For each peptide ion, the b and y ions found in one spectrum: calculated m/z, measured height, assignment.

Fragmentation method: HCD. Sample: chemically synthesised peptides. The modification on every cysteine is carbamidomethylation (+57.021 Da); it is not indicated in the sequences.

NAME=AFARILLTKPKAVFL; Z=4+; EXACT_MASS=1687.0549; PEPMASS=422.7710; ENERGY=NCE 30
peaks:
> 132.102   1.00 y1+
> 279.170   0.46 y2+
> 672.419   0.34 b6+
> 674.424   0.30 y6+
> 559.335   0.22 b5+
> 219.113   0.21 b2+
> 620.400   0.17 b11++
> 785.503   0.17 b7+
> 446.251   0.16 b4+
> 490.657   0.16 y13+++
> 886.551   0.16 b8+
> 280.171   0.09 b5++
> 539.680   0.09 y14+++
> 705.453   0.07 b13++
> 337.715   0.06 y6++
> 903.566   0.06 y8+
> 1014.646   0.06 b9+
> 223.629   0.05 b4++
> 336.713   0.04 b6++
> 802.519   0.04 y7+
> 413.936   0.03 b11+++
> 556.353   0.03 b10++
> 443.779   0.02 b8++
> 470.638   0.02 b13+++
> 508.829   0.02 y9++
> 565.371   0.02 y10++
> 577.371   0.02 y5+
> 393.255   0.01 b7++
> 401.763   0.01 y7++
> 452.287   0.01 y8++
> 1016.650   0.01 y9+

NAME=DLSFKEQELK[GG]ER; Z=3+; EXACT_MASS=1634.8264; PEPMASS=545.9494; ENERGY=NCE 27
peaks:
> 704.365   1.00 y10++
> 660.849   0.15 y9++
> 546.299   0.13 y3+
> 229.118   0.11 b2+
> 587.315   0.11 y8++
> 659.383   0.07 y4+
> 1045.527   0.06 y7+
> 304.162   0.04 y2+
> 788.426   0.04 y5+
> 916.485   0.03 y6+
> 977.457   0.03 b8+
> 175.119   0.02 y1+
> 316.150   0.02 b3+
> 330.195   0.02 y4++

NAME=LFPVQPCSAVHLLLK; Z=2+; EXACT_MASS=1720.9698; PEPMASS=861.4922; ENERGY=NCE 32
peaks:
> 1137.645   1.00 y10+
> 731.416   0.25 y13++
> 261.160   0.21 b2+
> 623.424   0.14 y5+
> 569.326   0.11 y10++
> 260.197   0.08 y2+
> 358.213   0.08 b3+
> 1461.825   0.08 y13+
> 1265.703   0.07 y11+
> 147.113   0.06 y1+
> 373.281   0.06 y3+
> 1364.772   0.05 y12+
> 486.365   0.04 y4+
> 585.340   0.04 b5+
> 633.355   0.04 y11++
> 722.492   0.04 y6+
> 804.950   0.04 y14++
> 1040.592   0.04 y9+
> 457.281   0.03 b4+
> 793.529   0.03 y7+
> 520.800   0.02 y9++
> 618.813   0.01 b11++
> 675.355   0.01 b12++

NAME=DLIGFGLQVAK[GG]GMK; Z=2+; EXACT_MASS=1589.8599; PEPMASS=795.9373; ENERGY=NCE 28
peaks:
> 1045.582   1.00 y9+
> 1249.672   0.95 y11+
> 681.882   0.55 y12++
> 229.118   0.48 b2+
> 625.340   0.46 y11++
> 875.477   0.42 y7+
> 1192.651   0.29 y10+
> 335.175   0.26 y3+
> 399.224   0.26 b4+
> 648.350   0.23 y5+
> 747.418   0.22 y6+
> 988.561   0.18 y8+
> 577.313   0.17 y4+
> 596.829   0.16 y10++
> 342.202   0.15 b3+
> 147.113   0.11 y1+
> 546.292   0.10 b5+
> 603.314   0.10 b6+
> 716.398   0.10 b7+
> 1362.756   0.09 y12+
> 943.525   0.08 b9+
> 1256.700   0.08 b11+
> 844.456   0.07 b8+
> 1014.562   0.07 b10+
> 738.424   0.06 y13++
> 523.295   0.05 y9++
> 278.153   0.04 y2+
> 1444.762   0.04 b13+

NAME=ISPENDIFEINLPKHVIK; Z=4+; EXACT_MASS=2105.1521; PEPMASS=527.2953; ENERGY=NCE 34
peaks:
> 669.401   1.00 y11++
> 721.472   0.73 y6+
> 656.289   0.46 b6+
> 531.345   0.37 y9++
> 147.113   0.31 y1+
> 201.123   0.29 b2+
> 595.866   0.28 y10++
> 948.599   0.28 y8+
> 260.197   0.24 y2+
> 834.556   0.16 y7+
> 496.324   0.15 y4+
> 541.262   0.15 b5+
> 1061.683   0.14 y9+
> 427.219   0.08 b4+
> 474.803   0.08 y8++
> 359.265   0.07 y3+
> 636.019   0.05 y16+++
> 840.478   0.05 y14++
> 361.240   0.04 y6++
> 446.603   0.04 y11+++
> 1190.726   0.03 y10+

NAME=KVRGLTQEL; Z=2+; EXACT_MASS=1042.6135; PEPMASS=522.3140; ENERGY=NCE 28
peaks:
> 456.767   1.00 b8++
> 783.484   0.39 b7+
> 392.245   0.27 b7++
> 912.526   0.18 b8+
> 132.102   0.13 y1+
> 915.526   0.13 y8+
> 655.425   0.10 b6+
> 554.377   0.09 b5+
> 816.457   0.09 y7+
> 261.145   0.07 y2+
> 328.216   0.04 b6++
> 384.272   0.03 b3+
> 228.171   0.02 b2+
> 389.203   0.02 y3+
> 490.251   0.02 y4+

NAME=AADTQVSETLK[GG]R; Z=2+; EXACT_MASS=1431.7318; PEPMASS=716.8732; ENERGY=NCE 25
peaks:
> 847.463   1.00 y6+
> 946.532   0.63 y7+
> 586.283   0.23 b6+
> 487.215   0.19 b5+
> 1074.590   0.19 y8+
> 760.431   0.17 y5+
> 631.389   0.15 y4+
> 359.156   0.13 b4+
> 588.323   0.10 y9++
> 645.836   0.10 y10++
> 175.119   0.09 y1+
> 258.108   0.07 b3+
> 417.257   0.07 y2+
> 673.315   0.05 b7+
> 1175.638   0.04 y9+

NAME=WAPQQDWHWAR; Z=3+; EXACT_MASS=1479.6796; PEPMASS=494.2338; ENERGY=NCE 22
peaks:
> 612.289   1.00 y9++
> 258.124   0.17 b2+
> 647.807   0.11 y10++
> 378.190   0.06 y5++
> 563.763   0.02 y8++
> 432.235   0.01 y3+
> 499.733   0.01 y7++
> 998.459   0.01 y7+

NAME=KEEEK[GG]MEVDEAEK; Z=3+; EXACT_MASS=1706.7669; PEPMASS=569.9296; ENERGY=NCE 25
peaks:
> 690.330   1.00 y6+
> 819.373   0.79 y7+
> 591.262   0.77 y5+
> 509.729   0.52 b7++
> 559.263   0.28 b8++
> 445.208   0.27 b6++
> 950.414   0.27 y8+
> 379.688   0.22 b5++
> 758.368   0.20 b5+
> 476.235   0.16 y4+
> 516.230   0.16 b4+
> 596.779   0.15 y9++
> 790.343   0.12 y12++
> 475.710   0.11 y8++
> 781.338   0.11 b12++
> 889.408   0.11 b6+
> 147.113   0.10 y1+
> 347.193   0.10 y3+
> 716.817   0.09 b11++
> 1018.451   0.09 b7+
> 258.145   0.07 b2+
> 345.669   0.07 y6++
> 387.187   0.07 b3+
> 616.777   0.07 b9++
> 276.155   0.05 y2+
> 661.301   0.04 y10++
> 725.822   0.04 y11++
> 681.298   0.03 b10++
> 410.190   0.02 y7++

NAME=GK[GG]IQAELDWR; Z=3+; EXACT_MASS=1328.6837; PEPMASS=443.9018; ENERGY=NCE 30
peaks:
> 361.198   1.00 y2+
> 476.225   0.38 y3+
> 589.309   0.38 y4+
> 789.389   0.25 y6+
> 718.352   0.22 y5+
> 300.167   0.19 b2+
> 175.119   0.13 y1+
> 413.251   0.13 b3+
> 612.346   0.09 b5+
> 541.309   0.06 b4+
> 741.389   0.06 b6+
> 295.158   0.03 y4++
> 371.198   0.03 b6++
> 917.448   0.03 y7+

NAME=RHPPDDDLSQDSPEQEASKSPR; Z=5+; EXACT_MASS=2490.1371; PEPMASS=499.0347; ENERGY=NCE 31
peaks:
> 417.180   1.00 b7++
> 564.786   0.77 y10++
> 473.723   0.34 b8++
> 376.860   0.29 y10+++
> 294.167   0.27 b2+
> 833.354   0.24 b7+
> 665.815   0.20 y12++
> 359.204   0.19 y3+
> 608.302   0.19 y11++
> 645.368   0.16 y6+
> 517.239   0.14 b9++
> 774.410   0.14 y7+
> 902.469   0.13 y8+
> 516.259   0.12 y9++
> 574.331   0.12 y5+
> 272.172   0.09 y2+
> 638.781   0.09 b11++
> 175.119   0.08 y1+
> 451.738   0.08 y8++
> 1031.512   0.08 y9+
> 359.667   0.07 b6++
> 345.161   0.06 b9+++
> 487.299   0.06 y4+
> 603.300   0.04 b5+
> 718.327   0.04 b6+
> 946.438   0.04 b8+
> 581.268   0.03 b10++
> 302.154   0.02 b5++
> 630.289   0.02 y17+++